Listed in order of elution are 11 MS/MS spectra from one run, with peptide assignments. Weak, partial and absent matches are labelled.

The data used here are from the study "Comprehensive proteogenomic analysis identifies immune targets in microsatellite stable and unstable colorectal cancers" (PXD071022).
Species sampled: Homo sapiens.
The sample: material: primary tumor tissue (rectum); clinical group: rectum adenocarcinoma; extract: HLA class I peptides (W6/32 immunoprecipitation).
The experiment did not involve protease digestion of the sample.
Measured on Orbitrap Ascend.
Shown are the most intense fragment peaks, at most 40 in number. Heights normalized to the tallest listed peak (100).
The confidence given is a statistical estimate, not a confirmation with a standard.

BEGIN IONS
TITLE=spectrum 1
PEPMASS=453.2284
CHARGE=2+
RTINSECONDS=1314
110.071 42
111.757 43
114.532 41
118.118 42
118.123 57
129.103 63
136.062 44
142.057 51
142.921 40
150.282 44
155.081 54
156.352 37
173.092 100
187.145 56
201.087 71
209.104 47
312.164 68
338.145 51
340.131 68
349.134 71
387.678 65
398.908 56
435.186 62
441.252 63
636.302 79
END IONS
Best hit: unknown

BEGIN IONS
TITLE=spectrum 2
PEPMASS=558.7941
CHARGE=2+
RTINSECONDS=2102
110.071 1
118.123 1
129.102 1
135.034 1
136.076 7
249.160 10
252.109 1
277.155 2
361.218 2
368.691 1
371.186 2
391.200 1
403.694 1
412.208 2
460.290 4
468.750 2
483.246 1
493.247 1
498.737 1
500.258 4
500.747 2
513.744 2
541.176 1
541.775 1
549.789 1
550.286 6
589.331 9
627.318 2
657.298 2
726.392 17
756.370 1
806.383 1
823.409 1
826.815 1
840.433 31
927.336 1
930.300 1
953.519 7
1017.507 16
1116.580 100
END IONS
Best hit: YLNHEVSRV
Match confidence: almost certain
Modified residues: none; Formula: C49H77N15O15; Precursor mass error: +1.2 ppm
Labelled peaks:
m/z 1116.580: prec
m/z 840.433: y(7)
m/z 726.392: y(6)
m/z 249.160: a(2)
m/z 589.331: y(5)
m/z 953.519: y(8)
m/z 136.076: Imm-Y
m/z 550.286: prec-17(2+)
m/z 460.290: y(4)
m/z 500.258: b(8)(2+)
m/z 361.218: y(3)
m/z 277.155: b(2)
m/z 412.208: y(7)-17(2+)
m/z 657.298: b(5)
m/z 468.750: y(8)-17(2+)
m/z 823.409: y(7)-17
m/z 549.789: prec-18(2+)
m/z 252.109: internal NH
m/z 756.370: b(6)
m/z 391.200: b(3)
m/z 110.071: Imm-H

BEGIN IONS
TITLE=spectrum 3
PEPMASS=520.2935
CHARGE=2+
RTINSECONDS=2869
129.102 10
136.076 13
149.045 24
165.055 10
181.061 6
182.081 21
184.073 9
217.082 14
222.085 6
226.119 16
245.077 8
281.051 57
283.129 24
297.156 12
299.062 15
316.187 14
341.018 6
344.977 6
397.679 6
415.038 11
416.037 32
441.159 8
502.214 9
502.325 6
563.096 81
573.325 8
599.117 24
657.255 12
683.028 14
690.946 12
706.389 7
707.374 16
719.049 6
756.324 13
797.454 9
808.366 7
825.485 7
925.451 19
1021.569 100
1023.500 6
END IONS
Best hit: QPLQKEPSL
Match confidence: highly likely
Modified residues: none; Formula: C46H78N12O15; Precursor mass error: +1.4 ppm
Labelled peaks:
m/z 707.374: b(6)-17
m/z 226.119: b(2)
m/z 316.187: y(3)
m/z 797.454: y(7)-17
m/z 573.325: y(5)
m/z 706.389: b(6)-18

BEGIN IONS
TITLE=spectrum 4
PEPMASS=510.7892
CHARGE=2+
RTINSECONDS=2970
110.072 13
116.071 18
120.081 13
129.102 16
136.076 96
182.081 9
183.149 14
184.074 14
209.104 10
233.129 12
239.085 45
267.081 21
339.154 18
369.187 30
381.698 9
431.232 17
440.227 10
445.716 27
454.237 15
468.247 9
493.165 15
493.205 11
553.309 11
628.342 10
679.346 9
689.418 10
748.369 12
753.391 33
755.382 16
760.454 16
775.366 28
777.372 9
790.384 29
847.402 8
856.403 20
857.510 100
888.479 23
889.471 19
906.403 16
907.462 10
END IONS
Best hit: YPAVQKTTL
Match confidence: highly likely
Modified residues: none; Formula: C47H77N11O14; Precursor mass error: -1.3 ppm
Labelled peaks:
m/z 857.510: y(8)
m/z 136.076: Imm-Y
m/z 889.471: b(8)
m/z 431.232: b(4)
m/z 760.454: y(7)
m/z 233.129: a(2)
m/z 689.418: y(6)

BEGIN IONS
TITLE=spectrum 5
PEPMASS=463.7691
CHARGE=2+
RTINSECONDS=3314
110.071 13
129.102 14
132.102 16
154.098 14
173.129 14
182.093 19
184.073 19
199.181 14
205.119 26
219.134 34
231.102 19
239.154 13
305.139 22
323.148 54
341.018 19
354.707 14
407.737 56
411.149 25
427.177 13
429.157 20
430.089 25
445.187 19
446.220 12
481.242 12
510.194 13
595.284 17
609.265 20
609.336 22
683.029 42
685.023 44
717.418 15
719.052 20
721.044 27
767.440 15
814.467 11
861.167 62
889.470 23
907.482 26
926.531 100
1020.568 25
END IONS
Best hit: not identified

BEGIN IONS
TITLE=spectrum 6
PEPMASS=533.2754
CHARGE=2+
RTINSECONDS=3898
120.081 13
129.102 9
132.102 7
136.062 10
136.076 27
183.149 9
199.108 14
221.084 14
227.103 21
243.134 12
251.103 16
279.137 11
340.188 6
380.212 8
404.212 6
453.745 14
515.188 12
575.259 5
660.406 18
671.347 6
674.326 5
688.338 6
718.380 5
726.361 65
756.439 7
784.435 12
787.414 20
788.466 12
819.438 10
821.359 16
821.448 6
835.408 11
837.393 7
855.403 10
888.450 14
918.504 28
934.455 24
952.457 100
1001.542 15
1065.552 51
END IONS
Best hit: LPEPNHVM[Oxidation]L
Match confidence: almost certain
Modified residues: oxidation on M8; Formula: C47H76N12O14S; Precursor mass error: +3.5 ppm
Labelled peaks:
m/z 952.457: y(8)
m/z 726.361: y(6)
m/z 787.414: b(7)
m/z 279.137: y(2)
m/z 855.403: y(7)
m/z 183.149: a(2)
m/z 132.102: y(1)
m/z 837.393: y(7)-18
m/z 688.338: b(6)
m/z 340.188: b(3)
m/z 575.259: internal PEPNH
m/z 674.326: internal PEPNHV

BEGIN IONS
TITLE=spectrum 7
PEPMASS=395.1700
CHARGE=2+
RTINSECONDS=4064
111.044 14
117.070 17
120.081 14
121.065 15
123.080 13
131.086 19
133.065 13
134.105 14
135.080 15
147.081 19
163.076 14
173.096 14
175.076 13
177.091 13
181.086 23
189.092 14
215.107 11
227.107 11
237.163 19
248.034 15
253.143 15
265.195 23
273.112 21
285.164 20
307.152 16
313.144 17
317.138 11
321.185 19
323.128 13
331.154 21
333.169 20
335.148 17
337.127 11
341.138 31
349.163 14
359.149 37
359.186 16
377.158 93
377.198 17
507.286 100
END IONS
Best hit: unknown

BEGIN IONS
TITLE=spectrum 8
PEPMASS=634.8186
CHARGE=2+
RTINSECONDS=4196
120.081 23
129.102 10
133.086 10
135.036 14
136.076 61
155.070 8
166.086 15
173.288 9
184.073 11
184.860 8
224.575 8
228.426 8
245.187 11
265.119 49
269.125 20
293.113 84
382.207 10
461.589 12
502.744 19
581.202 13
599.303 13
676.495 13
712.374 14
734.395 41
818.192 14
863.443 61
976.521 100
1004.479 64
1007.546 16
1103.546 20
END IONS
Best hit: YEIEARNQVF
Match confidence: almost certain
Modified residues: none; Formula: C57H85N15O18; Precursor mass error: +2.3 ppm
Labelled peaks:
m/z 976.521: y(8)
m/z 293.113: b(2)
m/z 1004.479: b(8)
m/z 136.076: Imm-Y
m/z 863.443: y(7)
m/z 265.119: a(2)
m/z 734.395: y(6)
m/z 120.081: Imm-F
m/z 1103.546: b(9)
m/z 502.744: b(8)(2+)
m/z 166.086: y(1)

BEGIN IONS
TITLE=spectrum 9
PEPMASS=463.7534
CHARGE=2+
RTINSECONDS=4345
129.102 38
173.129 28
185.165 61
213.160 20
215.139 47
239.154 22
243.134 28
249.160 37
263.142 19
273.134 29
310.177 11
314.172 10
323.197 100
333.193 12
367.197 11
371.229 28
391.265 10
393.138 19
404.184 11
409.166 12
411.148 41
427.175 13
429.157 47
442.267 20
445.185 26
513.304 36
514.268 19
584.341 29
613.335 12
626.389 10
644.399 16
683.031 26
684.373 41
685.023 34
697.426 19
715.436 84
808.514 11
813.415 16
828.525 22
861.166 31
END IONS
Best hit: LEAVFGKY
Match confidence: almost certain
Modified residues: none; Formula: C45H67N9O12; Precursor mass error: +1.4 ppm
Labelled peaks:
m/z 215.139: a(2)
m/z 684.373: y(6)
m/z 243.134: b(2)
m/z 514.268: y(4)
m/z 813.415: y(7)
m/z 613.335: y(5)
m/z 367.197: y(3)
m/z 310.177: y(2)
m/z 314.172: b(3)

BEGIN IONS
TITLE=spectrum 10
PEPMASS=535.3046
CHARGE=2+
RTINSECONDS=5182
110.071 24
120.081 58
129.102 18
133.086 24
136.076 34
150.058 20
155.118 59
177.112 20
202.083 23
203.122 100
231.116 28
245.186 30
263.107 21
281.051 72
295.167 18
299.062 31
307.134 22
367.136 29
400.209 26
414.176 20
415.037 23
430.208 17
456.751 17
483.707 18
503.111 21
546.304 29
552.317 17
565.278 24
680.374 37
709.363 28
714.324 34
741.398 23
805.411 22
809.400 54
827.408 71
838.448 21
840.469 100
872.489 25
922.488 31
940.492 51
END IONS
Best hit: no confident match

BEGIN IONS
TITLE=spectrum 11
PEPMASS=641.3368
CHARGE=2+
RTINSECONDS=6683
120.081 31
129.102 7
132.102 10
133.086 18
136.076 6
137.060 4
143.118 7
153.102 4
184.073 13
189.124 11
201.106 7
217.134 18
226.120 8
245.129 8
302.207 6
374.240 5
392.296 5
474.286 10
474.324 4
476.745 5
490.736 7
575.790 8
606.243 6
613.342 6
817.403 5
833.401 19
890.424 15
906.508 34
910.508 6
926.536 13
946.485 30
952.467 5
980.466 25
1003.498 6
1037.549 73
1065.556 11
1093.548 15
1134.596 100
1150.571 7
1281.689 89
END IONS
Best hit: FPMGDRLYIGL
Match confidence: almost certain
Modified residues: none; Formula: C60H92N14O15S; Precursor mass error: +0.2 ppm
Labelled peaks:
m/z 1134.596: y(10)
m/z 1037.549: y(9)
m/z 906.508: y(8)
m/z 120.081: Imm-F
m/z 980.466: b(8)
m/z 217.134: a(2)
m/z 1093.548: b(9)
m/z 189.124: y(2)
m/z 1065.556: a(9)
m/z 132.102: y(1)
m/z 575.790: b(10)(2+)
m/z 245.129: b(2)
m/z 1150.571: b(10)
m/z 490.736: b(8)(2+)
m/z 302.207: y(3)
m/z 136.076: Imm-Y
m/z 817.403: b(7)
m/z 952.467: a(8)